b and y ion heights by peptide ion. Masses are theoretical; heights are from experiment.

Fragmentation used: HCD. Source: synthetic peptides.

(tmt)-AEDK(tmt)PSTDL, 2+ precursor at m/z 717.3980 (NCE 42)
247.129	3	y2
301.207	21	b1
348.177	1	y3
430.250	21	b2
451.771	17	b4++
500.297	4	b5++
532.261	10	y5
543.813	8	b6++
545.277	100	b3
594.337	5	b7++
651.851	32	b8++
889.519	20	y6
902.535	2	b4
1004.546	3	y7
1133.589	2	y8

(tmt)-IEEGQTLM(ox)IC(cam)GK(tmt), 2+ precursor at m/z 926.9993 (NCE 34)
343.254	67	b1
376.276	33	y1
433.297	67	y2
472.297	83	b2
593.328	100	y3
601.339	75	b3
658.361	25	b4
706.412	42	y4
786.419	58	b5
853.447	17	y5
887.467	58	b6
966.531	8	y6
1000.551	42	b7
1147.587	8	b8

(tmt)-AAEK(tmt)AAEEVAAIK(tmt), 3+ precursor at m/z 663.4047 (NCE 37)
301.207	12	b1
372.244	7	b2
376.276	46	y1
429.776	11	b4++
430.276	4	y6++
465.295	20	b5++
489.360	24	y2
500.813	21	b6++
560.397	36	y3
565.335	39	b7++
565.835	19	y9++
629.856	100	b8++
631.434	47	y4
679.390	50	b9++
714.909	51	b10++
730.502	19	y5
744.464	10	y10++
750.427	49	b11++
806.969	10	b12++
808.985	3	y11++
844.503	13	y12++
858.545	3	b4
859.545	12	y6
988.588	7	y7
1059.625	6	y8
1129.662	2	b7
1130.662	6	y9
1258.704	2	b8

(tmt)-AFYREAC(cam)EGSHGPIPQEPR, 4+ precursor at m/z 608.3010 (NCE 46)
175.119	32	y1
272.172	100	y2
301.207	11	b1
313.666	8	y5++
384.224	4	b4++
401.214	5	y3
448.276	17	b2
448.745	4	b5++
484.264	7	b6++
512.240	6	y14+++
529.273	13	y4
564.279	9	b7++
611.339	9	b3
626.326	85	y5
628.800	24	b8++
657.311	41	b9++
700.827	52	b10++
739.410	6	y6
769.356	5	b11++
797.867	5	b12++
836.462	16	y7
893.484	14	y8

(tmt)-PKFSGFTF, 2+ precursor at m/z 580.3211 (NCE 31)
166.086	34	y1
267.134	84	y2
345.213	7	b4++
373.724	37	b5++
447.258	23	b6++
455.318	59	b2
497.782	32	b7++
602.386	49	b3
689.418	37	b4
746.440	92	b5
893.508	100	b6
994.556	10	b7

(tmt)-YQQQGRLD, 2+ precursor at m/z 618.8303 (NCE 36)
247.129	14	y2
393.234	29	b1
403.230	3	y3
460.251	5	y4
495.770	100	b6++
521.292	28	b2
552.312	20	b7++
588.310	4	y5
649.351	32	b3
716.369	9	y6
777.409	18	b4
834.431	14	b5
844.427	22	y7

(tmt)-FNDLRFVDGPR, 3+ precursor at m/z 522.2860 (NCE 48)
175.119	36	y1
272.172	5	y2
329.193	100	y3
377.239	14	b1
438.250	8	b5++
444.220	6	y4
480.275	10	y8++
491.282	19	b2
511.785	1	b6++
543.289	6	y5
561.319	1	b7++
606.308	53	b3
618.832	5	b8++
647.343	2	b9++
690.357	12	y6
719.393	4	b4

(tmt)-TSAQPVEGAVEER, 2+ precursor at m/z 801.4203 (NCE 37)
175.119	52	y1
304.162	60	y2
331.218	30	b1
418.250	28	b2
433.204	6	y3
489.287	42	b3
493.251	1	y9++
532.273	4	y4
603.310	4	y5
617.346	100	b4
660.331	45	y6
714.398	4	b5
789.374	10	y7
813.467	14	b6
888.442	5	y8
942.509	15	b7
985.495	65	y9
999.531	8	b8
1070.568	14	b9
1113.553	9	y10
1169.636	6	b10
1184.591	11	y11
1271.623	21	y12
1298.679	7	b11
1427.722	8	b12

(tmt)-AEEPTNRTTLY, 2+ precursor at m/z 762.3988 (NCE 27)
182.081	4	y1
295.165	10	y2
301.207	23	b1
430.250	39	b2
514.272	22	b7++
559.292	80	b3
564.796	9	b8++
615.320	27	b9++
671.862	73	b10++
757.393	15	b5
767.405	6	y6
871.436	11	b6
965.505	100	y8
1094.548	44	y9
1223.590	38	y10

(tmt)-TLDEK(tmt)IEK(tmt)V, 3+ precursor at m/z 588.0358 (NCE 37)
331.218	22	b1
475.344	22	y2
523.318	22	b5++
537.868	22	y5++
559.329	78	b3
602.389	100	y6++
604.387	22	y3
644.382	22	b7++
659.903	11	y7++
688.371	11	b4
716.445	22	y8++
717.471	22	y4

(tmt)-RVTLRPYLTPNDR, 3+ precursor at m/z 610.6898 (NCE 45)
175.119	100	y1
193.639	4	b1++
251.124	2	y4++
290.146	6	y2
293.697	4	b3++
386.271	10	b1
404.189	3	y3
428.290	5	b5++
485.340	1	b2
501.242	24	y4
558.348	2	b7++
586.387	2	b3
602.289	8	y5
614.890	2	b8++
665.414	1	b9++
699.471	7	b4
715.373	9	y6
722.899	1	y12++
770.962	1	b11++
828.475	3	b12++
878.437	5	y7
975.489	11	y8

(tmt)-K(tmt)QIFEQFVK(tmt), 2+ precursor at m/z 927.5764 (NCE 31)
376.276	100	y1
475.344	23	y2
587.428	48	b1
616.874	11	b6++
622.413	23	y3
690.408	22	b7++
715.487	25	b2
739.942	27	b8++
750.471	30	y4
828.571	30	b3
879.514	15	y5
975.639	17	b4
1026.582	34	y6
1104.682	36	b5
1139.666	21	y7
1232.740	23	b6
1267.725	30	y8
1379.809	36	b7
1478.877	30	b8